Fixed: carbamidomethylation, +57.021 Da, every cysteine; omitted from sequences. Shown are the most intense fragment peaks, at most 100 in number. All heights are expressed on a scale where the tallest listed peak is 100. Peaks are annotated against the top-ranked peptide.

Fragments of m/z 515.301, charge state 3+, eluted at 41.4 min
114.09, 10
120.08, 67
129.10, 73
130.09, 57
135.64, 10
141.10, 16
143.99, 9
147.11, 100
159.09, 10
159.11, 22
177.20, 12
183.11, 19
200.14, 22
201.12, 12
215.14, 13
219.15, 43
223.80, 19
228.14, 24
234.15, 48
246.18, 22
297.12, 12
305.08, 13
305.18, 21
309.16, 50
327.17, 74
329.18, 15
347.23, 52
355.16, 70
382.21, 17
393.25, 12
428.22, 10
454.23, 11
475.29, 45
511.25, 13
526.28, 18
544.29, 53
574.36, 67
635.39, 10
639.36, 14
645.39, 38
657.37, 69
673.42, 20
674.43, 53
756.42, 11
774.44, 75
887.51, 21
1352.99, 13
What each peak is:
147.11,y1
246.18,y2
347.23,y3
574.36,y5
645.39,y6
774.44,y7
887.51,y8
544.29,b4
657.37,b5
129.10,y1-H2O
130.09,y1-NH3
756.42,y7-H2O
526.28,b4-H2O
639.36,b5-H2O
183.11,internal TV-H2O
200.14,internal NI-CO
201.12,internal TV
215.14,internal TL
228.14,internal NI
329.18,internal NIT
159.09,W immonium
Best candidate: KWQTLIEANITVK
Confidence in the match: 0.99
Not ruled out: none
Modifications: none | Chemical formula: C71H118N18O20 | Explained intensity: 53% | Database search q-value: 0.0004 | Observed mass: 1542.881 Da | Stretches of unproven order: K1-T4, N9-I10

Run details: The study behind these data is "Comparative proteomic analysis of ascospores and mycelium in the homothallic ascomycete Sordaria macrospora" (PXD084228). Origin (species): Sordaria macrospora. Sample conditions: genotype: wild type; medium: SWG medium. Proteins were proteolysed with trypsin. Mass spectrometer: Q Exactive HF. Fragmentation method: HCD.